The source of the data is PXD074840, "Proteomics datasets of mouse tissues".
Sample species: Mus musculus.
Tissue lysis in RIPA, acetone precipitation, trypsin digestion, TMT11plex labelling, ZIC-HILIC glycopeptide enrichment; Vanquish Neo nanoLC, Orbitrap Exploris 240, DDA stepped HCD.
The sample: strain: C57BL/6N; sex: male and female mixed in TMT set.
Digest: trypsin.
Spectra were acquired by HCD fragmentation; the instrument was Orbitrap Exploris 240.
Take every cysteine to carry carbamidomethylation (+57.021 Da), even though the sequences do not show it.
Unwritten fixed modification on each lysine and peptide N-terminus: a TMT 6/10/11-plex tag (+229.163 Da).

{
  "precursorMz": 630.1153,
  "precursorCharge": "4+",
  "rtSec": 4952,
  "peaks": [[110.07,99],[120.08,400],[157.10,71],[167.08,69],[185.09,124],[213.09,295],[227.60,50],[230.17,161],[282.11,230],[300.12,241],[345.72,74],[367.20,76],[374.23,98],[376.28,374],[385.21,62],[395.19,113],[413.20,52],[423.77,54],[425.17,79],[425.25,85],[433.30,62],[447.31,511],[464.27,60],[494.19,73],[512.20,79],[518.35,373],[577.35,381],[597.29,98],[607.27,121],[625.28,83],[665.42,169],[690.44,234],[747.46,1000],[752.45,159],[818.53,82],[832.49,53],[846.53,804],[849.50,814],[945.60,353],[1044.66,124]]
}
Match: SFLIGVVVPDPDSLPSFAAK (99%)
Formula: C113[13C]8H191N23[15N]2O32; Calculated monoisotopic mass: 2516.4296 Da; Mass error: +1.0 ppm; Bonds covered: 13 of 19; Species: Mus musculus; Residues whose order the peaks leave open: S1-F2, P9-L14
Fragment ions: 120.08 -> immonium F, 157.10 -> GV internal, 167.08 -> PS-18 internal, 185.09 -> PS internal, 213.09 -> PD internal, 230.17 -> tag ion, 282.11 -> PDS-18 internal, 300.12 -> PDS internal, 376.28 -> y1, 385.21 -> SLPS internal, 413.20 -> PDSL internal, 425.17 -> PDPD internal, 425.25 -> y6^2, 447.31 -> y2, 464.27 -> b2, 512.20 -> PDPDS internal, 518.35 -> y3, 577.35 -> b3, 597.29 -> PDSLPS internal, 625.28 -> PDPDSL internal, 665.42 -> y4, 690.44 -> b4, 747.46 -> b5, 752.45 -> y5, 818.53 -> a6, 846.53 -> b6, 849.50 -> y6, 945.60 -> b7, 1044.66 -> b8